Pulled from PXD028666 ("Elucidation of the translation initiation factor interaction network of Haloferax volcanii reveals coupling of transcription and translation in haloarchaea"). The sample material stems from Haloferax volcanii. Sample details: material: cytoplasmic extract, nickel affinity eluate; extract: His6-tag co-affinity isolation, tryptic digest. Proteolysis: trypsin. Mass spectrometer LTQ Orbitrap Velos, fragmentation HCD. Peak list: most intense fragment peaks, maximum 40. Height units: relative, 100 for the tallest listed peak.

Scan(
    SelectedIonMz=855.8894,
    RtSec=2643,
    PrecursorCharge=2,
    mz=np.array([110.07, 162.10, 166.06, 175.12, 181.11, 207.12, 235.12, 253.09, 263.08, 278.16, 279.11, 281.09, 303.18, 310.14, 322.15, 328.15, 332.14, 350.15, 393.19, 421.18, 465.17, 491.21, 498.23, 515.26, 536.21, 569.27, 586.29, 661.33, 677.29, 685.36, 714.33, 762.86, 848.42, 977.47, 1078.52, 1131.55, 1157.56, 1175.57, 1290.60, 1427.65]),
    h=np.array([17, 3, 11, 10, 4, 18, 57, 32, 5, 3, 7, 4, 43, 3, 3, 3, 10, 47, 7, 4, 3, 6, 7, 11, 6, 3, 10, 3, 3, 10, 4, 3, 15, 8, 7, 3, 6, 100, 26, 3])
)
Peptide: ADPHDPTEYVAPDGAR (prob. 99%)
PTMs: none
Molecular formula: C73H107N21O27
Mass error: -0.2 ppm
Intensity explained: 90%
From protein: Aldo/keto reductase (JK351_10530, A0A8T5CQN5)
Location: 230-245
Species: Haloferax volcanii
Precursor neutral mass: 1709.764 Da
Order taken from the database: A1-D2, P12-D13, G14-A15
Marked peaks:
110.07 imm H
175.12 y1+
207.12 int. PH-CO
235.12 int. PH
253.09 int. HD
303.18 y3+
310.14 int. PTE-H2O
328.15 int. PTE
350.15 int. DPH
393.19 a4+
421.18 b4+
465.17 int. DPHD
491.21 int. PTEY
498.23 y5-NH3+
515.26 y5+
536.21 b5+
569.27 y6-NH3+
586.29 y6+
677.29 int. PHDPTE
685.36 y7+
714.33 y13++
762.86 y14++
848.42 y8+
977.47 y9+
1078.52 y10+
1157.56 y11-H2O+
1175.57 y11+
1290.60 y12+
1427.65 y13+